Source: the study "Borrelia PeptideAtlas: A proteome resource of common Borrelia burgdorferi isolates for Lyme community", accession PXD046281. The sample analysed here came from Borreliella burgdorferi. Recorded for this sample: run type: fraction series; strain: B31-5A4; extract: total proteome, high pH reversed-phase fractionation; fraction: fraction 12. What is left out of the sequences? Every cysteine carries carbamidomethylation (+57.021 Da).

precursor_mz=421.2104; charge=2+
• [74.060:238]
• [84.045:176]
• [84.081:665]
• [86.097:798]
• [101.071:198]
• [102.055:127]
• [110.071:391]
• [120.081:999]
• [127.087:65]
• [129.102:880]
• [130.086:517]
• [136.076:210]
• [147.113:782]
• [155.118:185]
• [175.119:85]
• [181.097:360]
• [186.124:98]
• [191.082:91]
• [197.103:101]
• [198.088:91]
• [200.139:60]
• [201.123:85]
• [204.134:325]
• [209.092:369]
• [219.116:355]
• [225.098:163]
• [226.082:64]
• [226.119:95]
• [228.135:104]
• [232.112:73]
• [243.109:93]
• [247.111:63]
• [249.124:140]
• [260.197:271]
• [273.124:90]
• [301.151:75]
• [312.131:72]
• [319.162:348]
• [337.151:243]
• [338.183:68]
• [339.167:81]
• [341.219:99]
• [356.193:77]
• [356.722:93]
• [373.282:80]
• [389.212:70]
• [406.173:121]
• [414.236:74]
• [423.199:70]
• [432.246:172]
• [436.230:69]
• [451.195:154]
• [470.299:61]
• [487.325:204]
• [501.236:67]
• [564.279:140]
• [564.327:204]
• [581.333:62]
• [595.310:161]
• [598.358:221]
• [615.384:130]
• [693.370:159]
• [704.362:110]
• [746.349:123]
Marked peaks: K-17 immonium at 84.081 | L/I immonium at 86.097 | y1-18 at 129.102 | y1-17 at 130.086 | Y immonium at 136.076 | y1 at 147.113 | y2-18 at 186.124 | y2 at 204.134 | a2 at 219.116 | b2 at 247.111 | y3-18 at 301.151 | y3 at 319.162 | parent-64^2 at 389.212 | y4-18 at 414.236 | y4 at 432.246 | y5 at 595.310
Assignment: M[Oxidation]VYLN[Deamidated]GK
How sure: 99%
Other possibilities: none found
Modified residues: oxidation on M1 and deamidation on N5
Chemical formula: C37H60N8O12S
Bonds covered: 5 of 6
Observed mass: 840.406 Da
Order not shown by the fragments: M1-V2